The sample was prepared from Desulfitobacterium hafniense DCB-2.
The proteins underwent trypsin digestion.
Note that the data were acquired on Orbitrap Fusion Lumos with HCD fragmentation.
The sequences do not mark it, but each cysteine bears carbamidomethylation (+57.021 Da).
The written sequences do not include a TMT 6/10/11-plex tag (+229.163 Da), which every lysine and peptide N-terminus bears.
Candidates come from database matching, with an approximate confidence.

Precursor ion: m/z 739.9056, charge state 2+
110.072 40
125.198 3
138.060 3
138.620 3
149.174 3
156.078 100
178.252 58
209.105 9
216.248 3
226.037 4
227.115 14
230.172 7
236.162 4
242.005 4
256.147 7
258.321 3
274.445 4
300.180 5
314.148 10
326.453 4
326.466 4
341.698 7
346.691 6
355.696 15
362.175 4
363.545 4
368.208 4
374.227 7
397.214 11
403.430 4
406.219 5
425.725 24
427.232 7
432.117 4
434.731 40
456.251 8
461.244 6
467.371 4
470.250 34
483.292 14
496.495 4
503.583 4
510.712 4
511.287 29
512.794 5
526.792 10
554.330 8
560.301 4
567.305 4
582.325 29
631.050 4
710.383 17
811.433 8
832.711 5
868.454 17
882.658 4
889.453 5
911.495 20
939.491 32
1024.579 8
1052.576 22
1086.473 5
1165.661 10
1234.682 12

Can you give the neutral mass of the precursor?
Result 1477.797 Da; calc: (m/z − 1.00728) × 2.

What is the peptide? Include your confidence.
SGHAQTGALLSAH - 0.99

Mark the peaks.
  156.078 y1
  434.731 b7^2+
  110.072 H immonium
  470.250 b8^2+
  939.491 b8
  511.287 b3
  582.325 b4
  425.725 b7-H2O^2+
  1052.576 b9
  911.495 a8
  710.383 b5
  868.454 b7
  227.115 y2
  483.292 a3
  1234.682 b11-H2O
  397.214 b6-H2O^2+
  1165.661 b10
  314.148 y3
  526.792 b9^2+
  209.105 y2-H2O
  1024.579 a9
  554.330 a4
  811.433 b6
  374.227 b2
  427.232 y4
  230.172 tag ion
  461.244 b8-H2O^2+
  406.219 b6^2+